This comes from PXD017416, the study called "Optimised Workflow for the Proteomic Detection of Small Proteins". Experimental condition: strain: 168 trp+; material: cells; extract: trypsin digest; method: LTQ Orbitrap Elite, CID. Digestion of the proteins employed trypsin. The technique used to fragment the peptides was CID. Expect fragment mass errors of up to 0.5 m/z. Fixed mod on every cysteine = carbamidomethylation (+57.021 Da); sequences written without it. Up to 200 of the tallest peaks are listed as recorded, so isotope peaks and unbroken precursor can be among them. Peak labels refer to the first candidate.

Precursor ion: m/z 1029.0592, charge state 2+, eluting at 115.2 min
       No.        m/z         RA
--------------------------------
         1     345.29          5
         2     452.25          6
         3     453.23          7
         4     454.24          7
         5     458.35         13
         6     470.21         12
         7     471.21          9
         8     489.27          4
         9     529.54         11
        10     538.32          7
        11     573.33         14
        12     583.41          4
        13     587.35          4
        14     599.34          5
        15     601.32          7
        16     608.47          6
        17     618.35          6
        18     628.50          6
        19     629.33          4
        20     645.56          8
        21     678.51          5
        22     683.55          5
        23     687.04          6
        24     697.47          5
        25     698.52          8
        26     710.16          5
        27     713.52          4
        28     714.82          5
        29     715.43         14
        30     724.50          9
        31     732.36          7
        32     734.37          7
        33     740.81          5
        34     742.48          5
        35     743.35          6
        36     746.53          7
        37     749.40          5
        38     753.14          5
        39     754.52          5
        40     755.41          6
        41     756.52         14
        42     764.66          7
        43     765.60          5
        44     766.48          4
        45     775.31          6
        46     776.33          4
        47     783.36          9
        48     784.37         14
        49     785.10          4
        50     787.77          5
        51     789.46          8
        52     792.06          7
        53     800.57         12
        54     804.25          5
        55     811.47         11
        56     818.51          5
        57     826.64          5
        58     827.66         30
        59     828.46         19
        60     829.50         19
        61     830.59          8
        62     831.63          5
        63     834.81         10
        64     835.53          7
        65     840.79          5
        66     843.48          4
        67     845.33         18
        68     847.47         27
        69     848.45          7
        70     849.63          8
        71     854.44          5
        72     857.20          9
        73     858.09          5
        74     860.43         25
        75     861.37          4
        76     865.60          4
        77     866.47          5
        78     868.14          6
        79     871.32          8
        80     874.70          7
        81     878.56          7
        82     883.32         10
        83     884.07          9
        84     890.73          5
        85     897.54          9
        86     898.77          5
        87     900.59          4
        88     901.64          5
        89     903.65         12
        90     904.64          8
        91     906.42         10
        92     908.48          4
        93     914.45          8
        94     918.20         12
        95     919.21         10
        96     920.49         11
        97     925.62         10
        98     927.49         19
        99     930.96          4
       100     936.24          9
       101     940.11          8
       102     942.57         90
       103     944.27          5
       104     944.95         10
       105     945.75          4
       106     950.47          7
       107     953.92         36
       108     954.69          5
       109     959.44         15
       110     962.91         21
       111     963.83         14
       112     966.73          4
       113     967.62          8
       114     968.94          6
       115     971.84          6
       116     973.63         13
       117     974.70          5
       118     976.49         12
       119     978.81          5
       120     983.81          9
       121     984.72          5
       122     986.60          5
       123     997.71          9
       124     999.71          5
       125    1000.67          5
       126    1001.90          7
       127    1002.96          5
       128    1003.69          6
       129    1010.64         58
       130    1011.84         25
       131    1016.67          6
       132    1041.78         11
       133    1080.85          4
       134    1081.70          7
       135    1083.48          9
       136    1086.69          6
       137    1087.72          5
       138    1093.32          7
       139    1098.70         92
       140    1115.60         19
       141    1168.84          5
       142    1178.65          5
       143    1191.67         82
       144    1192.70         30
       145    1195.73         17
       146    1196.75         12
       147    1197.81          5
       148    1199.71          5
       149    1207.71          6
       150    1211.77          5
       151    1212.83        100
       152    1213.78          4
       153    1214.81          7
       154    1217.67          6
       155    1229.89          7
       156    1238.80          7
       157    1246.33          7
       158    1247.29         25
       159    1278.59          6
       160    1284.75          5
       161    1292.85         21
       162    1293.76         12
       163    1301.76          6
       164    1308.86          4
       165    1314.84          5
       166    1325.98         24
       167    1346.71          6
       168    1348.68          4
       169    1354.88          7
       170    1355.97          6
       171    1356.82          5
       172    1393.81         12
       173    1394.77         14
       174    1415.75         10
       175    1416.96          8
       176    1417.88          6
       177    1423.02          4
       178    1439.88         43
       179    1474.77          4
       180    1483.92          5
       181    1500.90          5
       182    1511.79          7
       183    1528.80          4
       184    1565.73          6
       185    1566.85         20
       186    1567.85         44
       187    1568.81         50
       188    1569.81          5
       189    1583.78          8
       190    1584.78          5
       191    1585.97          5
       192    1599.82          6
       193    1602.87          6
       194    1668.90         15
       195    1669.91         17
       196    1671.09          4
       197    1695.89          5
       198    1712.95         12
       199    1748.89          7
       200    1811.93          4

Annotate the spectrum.
345.29 is y3; 458.35 is y4; 529.54 is y5; 628.50 is y6; 756.52 is y7; 827.66 is y8; 942.57 is y9; 1041.78 is y10; 1098.70 is y11; 1212.83 is y12; 1325.98 is y13; 1439.88 is y14; 1567.85 is y15; 618.35 is b5; 732.36 is b6; 845.33 is b7; 959.44 is b8; 1016.67 is b9; 1115.60 is b10; 1301.76 is b12; 1528.80 is b14; 1599.82 is b15; 1712.95 is b16; 925.62 is y9-NH3; 1081.70 is y11-NH3; 1195.73 is y12-NH3; 601.32 is b5-NH3; 715.43 is b6-NH3; 1511.79 is b14-NH3; 1695.89 is b16-NH3; 1196.75 is y12-NH3 isotope; 1213.78 is y12 isotope; 1568.81 is y15 isotope

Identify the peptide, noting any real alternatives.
{"IDNFQNLNGVDAQVALVVK": 0.99}

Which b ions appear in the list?
b5, b6, b7, b8, b9, b10, b12, b14, b15 and b16.

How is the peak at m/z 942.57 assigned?
What appears at m/z 942.57 is y9, namely the last 9 residues (DAQVALVVK), charge 1+.

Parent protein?
SPbeta prophage-derived pesticidal crystal protein-like YokG (yokG, O32000), residues 256 to 274.

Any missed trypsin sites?
No site was missed.